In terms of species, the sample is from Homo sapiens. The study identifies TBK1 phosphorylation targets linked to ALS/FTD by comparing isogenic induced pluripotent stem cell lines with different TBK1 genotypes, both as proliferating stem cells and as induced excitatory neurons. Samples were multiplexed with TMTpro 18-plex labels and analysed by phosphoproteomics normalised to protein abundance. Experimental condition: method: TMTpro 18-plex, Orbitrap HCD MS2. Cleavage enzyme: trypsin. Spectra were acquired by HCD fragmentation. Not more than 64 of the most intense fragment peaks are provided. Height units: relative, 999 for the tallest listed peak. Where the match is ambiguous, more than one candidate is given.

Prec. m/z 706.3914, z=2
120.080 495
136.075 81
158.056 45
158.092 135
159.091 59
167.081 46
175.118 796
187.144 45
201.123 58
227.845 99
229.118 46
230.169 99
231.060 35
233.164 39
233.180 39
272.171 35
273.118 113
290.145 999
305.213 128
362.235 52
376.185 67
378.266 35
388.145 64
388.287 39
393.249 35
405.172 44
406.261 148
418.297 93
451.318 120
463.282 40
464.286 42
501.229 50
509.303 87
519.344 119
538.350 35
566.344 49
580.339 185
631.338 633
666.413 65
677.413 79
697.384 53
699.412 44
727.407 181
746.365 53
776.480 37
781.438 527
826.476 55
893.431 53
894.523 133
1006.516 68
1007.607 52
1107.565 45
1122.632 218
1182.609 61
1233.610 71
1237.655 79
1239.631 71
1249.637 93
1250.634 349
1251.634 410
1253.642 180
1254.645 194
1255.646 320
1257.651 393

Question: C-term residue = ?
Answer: Arginine, i.e. R.

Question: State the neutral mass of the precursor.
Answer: From (m/z − 1.00728) × 2 we get 1410.768 Da.

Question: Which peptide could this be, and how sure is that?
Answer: (+304.21)-TLFDILDDR [secure]

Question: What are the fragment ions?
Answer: 120.080 = immonium F; 158.092 = y1-NH3; 175.118 = y1; 201.123 = internal-DI-CO; 229.118 = internal-DI; 231.060 = internal-DD; 273.118 = y2-NH3; 290.145 = y2; 305.213 = cleaved tag; 376.185 = internal-LFD; 378.266 = a1; 388.145 = y3-NH3; 405.172 = y3; 406.261 = b1; 501.229 = y4-NH3; 519.344 = b2; 631.338 = y5; 666.413 = b3; 697.384 = precursor-H2O++; 746.365 = y6; 781.438 = b4; 893.431 = y7; 894.523 = b5; 1006.516 = y8; 1007.607 = b6; 1122.632 = b7; 1237.655 = b8

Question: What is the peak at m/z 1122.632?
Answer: The peak at m/z 1122.632 comes from b7, that is, the first 7 residues (TLFDILD), charge 1+.

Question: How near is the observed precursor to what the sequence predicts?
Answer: The calculated m/z equals 706.3912; accordingly, the error equals +0.2 ppm.

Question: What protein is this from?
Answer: Suppressor APC domain-containing protein 2 (SAPCD2, Q86UD0), residues 34 to 42.